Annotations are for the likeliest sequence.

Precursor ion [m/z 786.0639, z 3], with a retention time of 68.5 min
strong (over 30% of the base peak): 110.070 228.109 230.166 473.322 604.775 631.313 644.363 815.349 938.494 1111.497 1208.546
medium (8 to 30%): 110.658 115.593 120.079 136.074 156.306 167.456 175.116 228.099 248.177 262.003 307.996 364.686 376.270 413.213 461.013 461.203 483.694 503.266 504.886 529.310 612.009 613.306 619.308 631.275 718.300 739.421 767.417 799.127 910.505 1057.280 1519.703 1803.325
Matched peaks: y1 +R (175.116) | y5 (461.203) | y8 +GAE (718.300) | y9 +P (815.349) | y12 +PAQ (1111.497) | y13 +P (1208.546) | y13(2+) (604.775) | b5 (631.313) | b8 +PPL (938.494) | b5-18 (613.306) | a8 (910.505) | tag ion (230.166)
Candidate peptides:
* (tmt)-GEGTGPPLPLPPAQPGAEGGGDR (90%)
Mods: a TMT 6/10/11-plex tag on the N-terminus; Theoretical neutral mass: 2355.2022 Da; Intensity explained: 47%; Bond coverage: 8 of 22; From protein: ATPase family AAA domain-containing protein 3A (Atad3a, Q925I1); Residues: 12-34; Neutral mass: 2355.170 Da; Order taken from the database: G1-G5, P6-L8, P9-L10, P12-Q14, G16-E18, G19-D22

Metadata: The sample was sourced from Mus musculus. The study tests whether sitagliptin, an antidiabetic drug, reduces L-dopa-induced dyskinesia in a mouse model of Parkinson's disease made by unilateral 6-OHDA lesion. Lesioned mice received L-dopa with vehicle or with sitagliptin for 11 days, and striatal proteomes were compared by TMT 11-plex labelling with high-pH fractionation. Sample conditions: run type: fraction series; material: striatum; mixed conditions: vehicle + L-dopa and sitagliptin + L-dopa; fraction: fraction 11. The protein sample was treated with trypsin for digestion. Instrument used: Orbitrap Exploris 240. Fragmentation used: HCD.